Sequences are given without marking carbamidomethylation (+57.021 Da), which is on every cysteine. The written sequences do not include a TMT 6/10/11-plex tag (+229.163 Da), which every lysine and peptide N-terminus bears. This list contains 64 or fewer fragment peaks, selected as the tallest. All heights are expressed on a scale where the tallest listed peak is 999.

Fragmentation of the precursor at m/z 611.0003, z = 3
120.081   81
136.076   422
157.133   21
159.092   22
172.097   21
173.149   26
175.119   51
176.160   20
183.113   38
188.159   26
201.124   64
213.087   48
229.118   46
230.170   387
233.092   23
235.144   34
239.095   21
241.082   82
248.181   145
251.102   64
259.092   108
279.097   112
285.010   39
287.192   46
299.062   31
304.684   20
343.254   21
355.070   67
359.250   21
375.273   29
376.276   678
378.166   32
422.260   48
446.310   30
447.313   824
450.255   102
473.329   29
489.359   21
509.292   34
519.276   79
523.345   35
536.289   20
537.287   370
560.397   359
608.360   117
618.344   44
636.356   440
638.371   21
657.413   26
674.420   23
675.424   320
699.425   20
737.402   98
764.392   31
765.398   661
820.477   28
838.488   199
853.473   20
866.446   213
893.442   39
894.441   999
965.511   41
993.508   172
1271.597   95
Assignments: 376.276 y1; 447.313 y2; 560.397 y3; 675.424 y4; 838.488 y5; 287.192 b1; 450.255 b2; 537.287 b3; 636.356 b4; 765.398 b5; 894.441 b6; 993.508 b7; 1271.597 b9; 359.250 y1-NH3; 657.413 y4-H2O; 820.477 y5-H2O; 764.392 y11-NH3²⁺; 519.276 b3-H2O; 618.344 b4-H2O; 422.260 a2; 509.292 a3; 608.360 a4; 737.402 a5; 866.446 a6; 965.511 a7; 201.124 int. VE-CO; 229.118 int. VE; 233.092 int. YS-H2O; 241.082 int. EE-H2O; 251.102 int. YS; 259.092 int. EE; 279.097 int. YD; 378.166 int. VYD; 136.076 Imm-Y; 230.170 whole tag
Possible peptides:
1. GYSVEEVYDLAK (0.99)
Modified residues: only the fixed ones
Precursor error: -1.4 ppm
Bonds covered: 11 of 11
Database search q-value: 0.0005
Measured neutral mass: 1829.979 Da
Order taken from the database: none

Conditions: Material from Homo sapiens was analysed. Recorded for this sample: material: lung tissue; clinical group: never-smoker lung adenocarcinoma without EGFR or ALK alteration; extract: tryptic peptides, high-pH reversed-phase fraction, global proteome; fraction: 8. Enzyme used for proteolysis: trypsin. Fragmentation by HCD; spectra measured on Q Exactive.